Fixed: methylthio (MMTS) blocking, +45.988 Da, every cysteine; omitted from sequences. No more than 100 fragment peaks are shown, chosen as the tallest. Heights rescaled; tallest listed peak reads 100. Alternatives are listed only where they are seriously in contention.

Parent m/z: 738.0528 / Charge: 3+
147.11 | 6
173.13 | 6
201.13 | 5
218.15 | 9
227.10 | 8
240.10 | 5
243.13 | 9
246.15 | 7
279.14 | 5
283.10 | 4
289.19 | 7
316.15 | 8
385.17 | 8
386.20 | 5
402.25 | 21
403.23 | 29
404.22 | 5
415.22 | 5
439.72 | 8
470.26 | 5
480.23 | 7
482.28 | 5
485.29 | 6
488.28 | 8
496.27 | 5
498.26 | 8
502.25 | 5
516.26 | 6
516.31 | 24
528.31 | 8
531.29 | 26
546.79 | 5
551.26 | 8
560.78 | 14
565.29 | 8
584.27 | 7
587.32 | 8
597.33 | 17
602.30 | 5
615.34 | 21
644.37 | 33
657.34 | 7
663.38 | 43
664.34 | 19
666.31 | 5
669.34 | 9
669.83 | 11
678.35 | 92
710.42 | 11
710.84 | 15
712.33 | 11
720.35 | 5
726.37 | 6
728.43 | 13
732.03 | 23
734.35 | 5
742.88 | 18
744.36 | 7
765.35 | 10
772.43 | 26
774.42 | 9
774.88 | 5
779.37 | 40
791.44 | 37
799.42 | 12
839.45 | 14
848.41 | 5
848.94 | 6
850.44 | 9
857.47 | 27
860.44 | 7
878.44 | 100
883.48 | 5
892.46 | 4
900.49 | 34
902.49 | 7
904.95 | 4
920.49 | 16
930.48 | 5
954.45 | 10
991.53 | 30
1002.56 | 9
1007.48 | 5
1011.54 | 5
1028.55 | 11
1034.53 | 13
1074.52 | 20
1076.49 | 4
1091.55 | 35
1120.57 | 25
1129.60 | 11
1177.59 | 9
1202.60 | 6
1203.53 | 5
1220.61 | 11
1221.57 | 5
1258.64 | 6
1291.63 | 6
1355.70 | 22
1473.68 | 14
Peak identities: 246.15 [y2], 402.25 [y4], 531.29 [y5], 644.37 [y6], 772.43 [y7], 900.49 [y8], 1028.55 [y9], 1129.60 [y10], 565.29 [y10^2], 1258.64 [y11], 1355.70 [y12], 678.35 [y12^2], 742.88 [y13^2], 799.42 [y14^2], 848.94 [y15^2], 201.13 [b2], 516.26 [b5], 615.34 [b6], 728.43 [b7], 857.47 [b8], 883.48 [y8-17], 1011.54 [y9-17], 669.34 [y12-18^2], 669.83 [y12-17^2], 734.35 [y13-17^2], 385.17 [b4-18], 498.26 [b5-18], 597.33 [b6-18], 710.42 [b7-18], 839.45 [b8-18], 173.13 [a2], 488.28 [a5], 732.03 [precursor-18^3], 316.15 [internal LSD], 415.22 [internal SDLV], 584.27 [internal PETQQ], 712.33 [internal PETQQQ]
Call: SLSDLVLEPETQQQLEGVAR, 99%
Modified residues: none
Molecular formula: C94H158N26O35
Calculated mass: 2211.1383 Da
Cleavages seen: 14 of 19
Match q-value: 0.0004
Species: Trypanosoma brucei
Residues the ladder does not order: S1-L2, S3-L5, G17-V18, A19-R20

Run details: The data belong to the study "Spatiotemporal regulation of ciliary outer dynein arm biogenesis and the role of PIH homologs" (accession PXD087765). The sample was prepared from Trypanosoma brucei. The study examines how PIH proteins, acting as cytoplasmic assembly factors, contribute to outer dynein arm assembly in Trypanosoma brucei. Proximity labelling (BioID) of four PIH proteins was performed, and cytosolic outer dynein arm complexes were pulled down via YFP-tagged intermediate chain IC1 from wild-type and PIH1D1 RNAi-depleted cells (72 h induction) to identify interactors. Conditions of this sample: genotype: PIH1D1 RNAi knockdown. The sample was digested using trypsin. The instrument was TripleTOF 5600.